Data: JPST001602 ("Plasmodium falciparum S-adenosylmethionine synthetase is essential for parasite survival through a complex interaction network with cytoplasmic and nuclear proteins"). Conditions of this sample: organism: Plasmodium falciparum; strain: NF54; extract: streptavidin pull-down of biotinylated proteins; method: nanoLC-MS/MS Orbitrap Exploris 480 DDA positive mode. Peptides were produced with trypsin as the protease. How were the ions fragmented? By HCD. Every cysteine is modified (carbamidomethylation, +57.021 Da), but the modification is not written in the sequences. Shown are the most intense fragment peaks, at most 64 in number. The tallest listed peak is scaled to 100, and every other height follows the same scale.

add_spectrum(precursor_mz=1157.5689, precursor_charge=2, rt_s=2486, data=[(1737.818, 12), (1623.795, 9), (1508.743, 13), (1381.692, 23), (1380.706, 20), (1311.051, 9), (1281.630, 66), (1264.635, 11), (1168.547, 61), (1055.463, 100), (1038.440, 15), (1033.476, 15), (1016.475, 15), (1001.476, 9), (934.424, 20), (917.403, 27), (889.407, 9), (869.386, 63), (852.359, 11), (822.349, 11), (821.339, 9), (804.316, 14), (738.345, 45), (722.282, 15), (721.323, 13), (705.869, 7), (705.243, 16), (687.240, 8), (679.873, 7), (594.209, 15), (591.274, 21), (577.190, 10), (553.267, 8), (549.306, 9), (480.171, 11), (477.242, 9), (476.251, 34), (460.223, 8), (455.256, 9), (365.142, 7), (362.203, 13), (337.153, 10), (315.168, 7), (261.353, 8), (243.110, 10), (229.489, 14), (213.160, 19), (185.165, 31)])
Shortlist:
#1 LVSGGYDNQVIIWMFDNNTK - 99%
Mods: none
Precursor error: +5.7 ppm
Bonds covered: 12 of 19
Peaks accounted for: {"1055.463": "y8+", "1281.630": "y10+", "869.386": "y7+", "1168.547": "y9+", "738.345": "y6+", "476.251": "y4+", "185.165": "a2+", "917.403": "b9-NH3+", "591.274": "y5+", "1380.706": "y11+", "934.424": "b9+", "213.160": "b2+", "1038.440": "y8-NH3+", "1033.476": "b10+", "1016.475": "b10-NH3+", "1508.743": "y12+", "362.203": "y3+", "721.323": "y6-NH3+", "1737.818": "y14+", "852.359": "y7-NH3+", "243.110": "internal NQ"}